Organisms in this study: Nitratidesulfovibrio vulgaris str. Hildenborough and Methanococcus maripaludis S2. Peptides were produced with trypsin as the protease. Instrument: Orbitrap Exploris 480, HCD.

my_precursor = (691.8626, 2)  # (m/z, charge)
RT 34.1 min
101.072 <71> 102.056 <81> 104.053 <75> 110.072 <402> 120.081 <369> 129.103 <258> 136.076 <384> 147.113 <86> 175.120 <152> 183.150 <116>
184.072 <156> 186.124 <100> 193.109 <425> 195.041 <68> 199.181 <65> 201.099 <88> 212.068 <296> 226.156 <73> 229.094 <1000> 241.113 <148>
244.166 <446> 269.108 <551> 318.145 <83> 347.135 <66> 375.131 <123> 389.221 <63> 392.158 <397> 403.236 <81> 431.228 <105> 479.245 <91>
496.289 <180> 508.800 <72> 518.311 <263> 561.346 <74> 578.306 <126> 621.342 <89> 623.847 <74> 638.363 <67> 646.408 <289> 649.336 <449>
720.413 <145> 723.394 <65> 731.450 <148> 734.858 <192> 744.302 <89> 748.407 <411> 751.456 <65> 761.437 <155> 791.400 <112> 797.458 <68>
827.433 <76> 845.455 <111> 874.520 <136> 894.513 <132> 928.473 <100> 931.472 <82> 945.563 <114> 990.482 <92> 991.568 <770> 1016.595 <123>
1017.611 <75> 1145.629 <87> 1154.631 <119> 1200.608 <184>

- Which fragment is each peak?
  120.081: immonium F | 129.103: y1-H2O | 136.076: immonium Y | 147.113: y1 | 201.099: a2 | 212.068: b2-NH3 | 226.156: y2-H2O | 229.094: b2 | 244.166: y2 | 318.145: int PYG | 375.131: b3-NH3 | 389.221: int GLFA | 392.158: b3 | 431.228: int PYGL | 496.289: y9++ | 561.346: y5 | 649.336: int PYGLFA | 731.450: y7 | 894.513: y8 | 991.568: y9 | 1154.631: y10

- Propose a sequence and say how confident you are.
  - NNYPYGLFAVPK, 0.99

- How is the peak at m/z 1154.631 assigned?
  m/z 1154.631 is due to y10, that is, the last 10 residues (YPYGLFAVPK), charge 1+.

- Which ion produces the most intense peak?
  That's b2 at m/z 229.094, in other words the first 2 residues (NN), charge 1+.

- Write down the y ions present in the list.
  y1, y2, y5, y7, y8, y9 and y10.

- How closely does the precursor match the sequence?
  The calculated value is m/z 691.8588, and the resulting error is +5.5 ppm.